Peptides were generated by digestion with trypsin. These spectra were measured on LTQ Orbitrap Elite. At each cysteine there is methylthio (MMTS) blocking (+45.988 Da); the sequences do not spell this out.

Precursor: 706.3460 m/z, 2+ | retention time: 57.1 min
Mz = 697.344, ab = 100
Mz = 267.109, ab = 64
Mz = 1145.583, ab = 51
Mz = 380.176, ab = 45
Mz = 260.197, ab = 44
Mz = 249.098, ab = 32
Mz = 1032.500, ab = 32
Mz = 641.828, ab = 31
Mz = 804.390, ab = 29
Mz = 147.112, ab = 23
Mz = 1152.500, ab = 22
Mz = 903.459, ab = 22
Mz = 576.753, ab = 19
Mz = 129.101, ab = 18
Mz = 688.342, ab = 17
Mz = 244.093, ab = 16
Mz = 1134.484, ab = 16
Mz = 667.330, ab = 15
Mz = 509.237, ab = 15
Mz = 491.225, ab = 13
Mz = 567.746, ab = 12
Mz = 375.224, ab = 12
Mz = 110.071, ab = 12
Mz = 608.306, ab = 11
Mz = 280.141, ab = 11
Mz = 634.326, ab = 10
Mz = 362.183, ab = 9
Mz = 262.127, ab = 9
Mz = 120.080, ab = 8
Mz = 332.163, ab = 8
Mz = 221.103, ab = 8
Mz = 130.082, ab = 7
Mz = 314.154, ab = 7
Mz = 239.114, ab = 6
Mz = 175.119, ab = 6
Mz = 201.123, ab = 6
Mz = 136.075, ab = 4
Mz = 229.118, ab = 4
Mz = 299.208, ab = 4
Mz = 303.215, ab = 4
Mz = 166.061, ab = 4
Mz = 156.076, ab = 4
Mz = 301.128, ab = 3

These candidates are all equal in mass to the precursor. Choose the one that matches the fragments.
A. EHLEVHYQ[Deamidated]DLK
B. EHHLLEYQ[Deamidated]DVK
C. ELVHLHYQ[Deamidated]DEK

Final answer: A, EHLEVHYQ[Deamidated]DLK. Matched ions (b and y): 14 for A, 4 for B and 2 for C.

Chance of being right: 0.98
Marked peaks: 147.112: y1 | 260.197: y2 | 375.224: y3 | 667.330: y5 | 804.390: y6 | 903.459: y7 | 1032.500: y8 | 1145.583: y9 | 641.828: y10(2+) | 267.109: b2 | 509.237: b4 | 608.306: b5 | 1152.500: b9 | 576.753: b9(2+) | 129.101: y1-H2O | 249.098: b2-H2O | 362.183: b3-H2O | 491.225: b4-H2O | 1134.484: b9-H2O | 567.746: b9-H2O(2+) | 239.114: a2 | 697.344: p-H2O(2+) | 201.123: EV-CO internal | 229.118: EV internal | 301.128: HY internal | 110.071: imm(H) | 136.075: imm(Y)